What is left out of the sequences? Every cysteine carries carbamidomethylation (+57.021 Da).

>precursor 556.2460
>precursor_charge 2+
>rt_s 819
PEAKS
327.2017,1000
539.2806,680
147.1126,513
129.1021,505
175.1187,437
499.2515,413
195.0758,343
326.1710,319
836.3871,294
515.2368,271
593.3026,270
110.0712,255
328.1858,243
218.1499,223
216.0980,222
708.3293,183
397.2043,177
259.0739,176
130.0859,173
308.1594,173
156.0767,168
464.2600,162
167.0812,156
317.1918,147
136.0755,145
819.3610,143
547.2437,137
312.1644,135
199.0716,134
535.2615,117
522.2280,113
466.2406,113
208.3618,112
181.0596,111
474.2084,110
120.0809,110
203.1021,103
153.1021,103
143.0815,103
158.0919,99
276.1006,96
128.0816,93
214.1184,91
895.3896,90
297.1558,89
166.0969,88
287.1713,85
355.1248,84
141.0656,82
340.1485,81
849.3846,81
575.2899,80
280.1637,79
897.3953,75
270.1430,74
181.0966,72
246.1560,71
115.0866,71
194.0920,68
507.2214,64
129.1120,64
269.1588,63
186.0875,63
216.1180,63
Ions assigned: 175.1187 -> y1, 246.1560 -> y2, 317.1918 -> y3, 464.2600 -> y4, 593.3026 -> y5, 297.1558 -> y5^2+, 708.3293 -> y6, 836.3871 -> y7, 276.1006 -> b2, 158.0919 -> y1-17, 575.2899 -> y5-18, 819.3610 -> y7-17, 259.0739 -> b2-17, 547.2437 -> precursor-18^2+, 120.0809 -> imm F, 129.1120 -> imm R
Peptide matches:
#1 QM[Oxidation]QDEFAAR	firm
PTMs: oxidation on M2
Molecular formula: C45H70N14O17S
Calculated mass: 1110.4764 Da
Explained intensity: 23%
Cleavages seen: 7 of 8
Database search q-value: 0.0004
Order taken from the database: Q1-M2

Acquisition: The protease used was trypsin. MS instrument: Q Exactive | fragmentation: HCD.